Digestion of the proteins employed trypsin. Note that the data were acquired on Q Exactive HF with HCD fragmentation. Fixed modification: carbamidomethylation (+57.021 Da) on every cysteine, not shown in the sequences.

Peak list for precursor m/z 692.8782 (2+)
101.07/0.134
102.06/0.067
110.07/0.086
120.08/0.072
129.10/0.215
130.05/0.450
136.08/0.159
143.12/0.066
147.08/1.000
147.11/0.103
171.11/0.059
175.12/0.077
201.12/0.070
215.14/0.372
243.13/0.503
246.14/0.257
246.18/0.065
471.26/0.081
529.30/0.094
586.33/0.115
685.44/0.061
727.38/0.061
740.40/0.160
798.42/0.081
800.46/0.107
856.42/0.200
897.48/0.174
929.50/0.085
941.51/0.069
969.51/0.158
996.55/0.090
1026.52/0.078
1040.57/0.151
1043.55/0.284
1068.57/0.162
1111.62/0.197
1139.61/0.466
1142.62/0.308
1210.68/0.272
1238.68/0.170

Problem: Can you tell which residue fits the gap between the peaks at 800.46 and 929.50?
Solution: gap=129.04; residue=glutamate (E); residue mass=129.04

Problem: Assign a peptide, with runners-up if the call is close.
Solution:
1. LEVNEDRIVAVQ | 99%

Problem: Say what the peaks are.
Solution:
m/z 147.08: y1+
m/z 243.13: b2+
m/z 1139.61: b10+
m/z 130.05: y1-NH3+
m/z 215.14: a2+
m/z 1142.62: y10+
m/z 1043.55: y9+
m/z 1210.68: a11+
m/z 246.14: y2+
m/z 856.42: b7+
m/z 1111.62: a10+
m/z 1238.68: b11+
m/z 1068.57: b9+
m/z 969.51: b8+
m/z 1040.57: a9+
m/z 101.07: imm Q
m/z 800.46: y7+
m/z 929.50: y8+
m/z 1026.52: y9-NH3+
m/z 941.51: a8+
m/z 102.06: imm E
m/z 143.12: int. VA-CO
m/z 685.44: y6+
m/z 171.11: int. VA

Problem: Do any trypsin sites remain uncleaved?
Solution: Missed cleavage count: 1; located after R7.

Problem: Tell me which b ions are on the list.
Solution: b2, b7, b8, b9, b10 and b11.